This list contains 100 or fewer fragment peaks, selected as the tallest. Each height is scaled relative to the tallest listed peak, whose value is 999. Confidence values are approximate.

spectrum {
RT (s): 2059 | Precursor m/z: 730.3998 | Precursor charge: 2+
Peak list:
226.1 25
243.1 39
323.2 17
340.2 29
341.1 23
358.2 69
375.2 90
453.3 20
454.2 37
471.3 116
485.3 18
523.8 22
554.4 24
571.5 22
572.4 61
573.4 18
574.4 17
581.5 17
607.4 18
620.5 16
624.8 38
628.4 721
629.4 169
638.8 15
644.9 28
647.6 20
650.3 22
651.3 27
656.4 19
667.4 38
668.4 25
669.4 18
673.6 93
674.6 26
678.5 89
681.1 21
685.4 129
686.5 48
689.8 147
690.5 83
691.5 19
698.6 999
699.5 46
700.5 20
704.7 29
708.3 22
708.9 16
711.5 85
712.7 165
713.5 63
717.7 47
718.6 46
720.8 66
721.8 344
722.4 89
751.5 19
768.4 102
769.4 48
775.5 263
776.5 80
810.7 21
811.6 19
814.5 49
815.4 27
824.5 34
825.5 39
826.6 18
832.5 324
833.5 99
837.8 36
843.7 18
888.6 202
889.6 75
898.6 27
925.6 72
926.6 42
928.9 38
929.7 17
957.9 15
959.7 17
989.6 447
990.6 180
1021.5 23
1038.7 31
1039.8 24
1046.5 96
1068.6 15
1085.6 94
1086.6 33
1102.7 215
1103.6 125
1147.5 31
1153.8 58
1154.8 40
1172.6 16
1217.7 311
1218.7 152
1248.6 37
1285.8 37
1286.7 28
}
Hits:
1. NKDITLM[Oxidation]PGVSIR, probability 99%
Chemical formula: C62H110N18O20S
Monoisotopic mass: 1458.7864 Da
Share of listed intensity explained: 58%
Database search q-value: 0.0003
Measured neutral mass: 1458.785 Da
Order not shown by the fragments: P8-V10
Peak labels:
226.1,b2-NH3
243.1,b2
340.2,b3-H2O
358.2,b3
375.2,y3
454.2,b4-NH3
471.3,b4
554.4,b5-H2O
572.4,b5
573.4,b5 isotope
628.4,y6
629.4,y6 isotope
667.4,b6-H2O
673.6,y12++
685.4,b6
686.5,b6 isotope
721.8,prec-H2O++
775.5,y7
776.5,y7 isotope
814.5,b7-H2O
832.5,b7
833.5,b7 isotope
888.6,y8
889.6,y8 isotope
989.6,y9
990.6,y9 isotope
1085.6,b10
1086.6,b10 isotope
1102.7,y10
1103.6,y10 isotope
1172.6,b11
1217.7,y11
1218.7,y11 isotope
1285.8,b12
1286.7,b12 isotope

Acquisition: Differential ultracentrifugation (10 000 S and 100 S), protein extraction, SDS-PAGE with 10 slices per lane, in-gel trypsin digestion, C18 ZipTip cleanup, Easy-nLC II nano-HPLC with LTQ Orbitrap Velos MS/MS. Recorded for this sample: run type: fraction series; organism: Methanosaeta and Candidatus Velamenicoccus archaeovorus (enrichment culture); material: cells; medium: methanogenic medium with limonene as carbon source; fraction: gel slice 02. Enzyme used for proteolysis: trypsin. Fragmentation by CID; spectra measured on LTQ Orbitrap Velos. Fragments were measured at unit resolution, so match them within 0.5 m/z.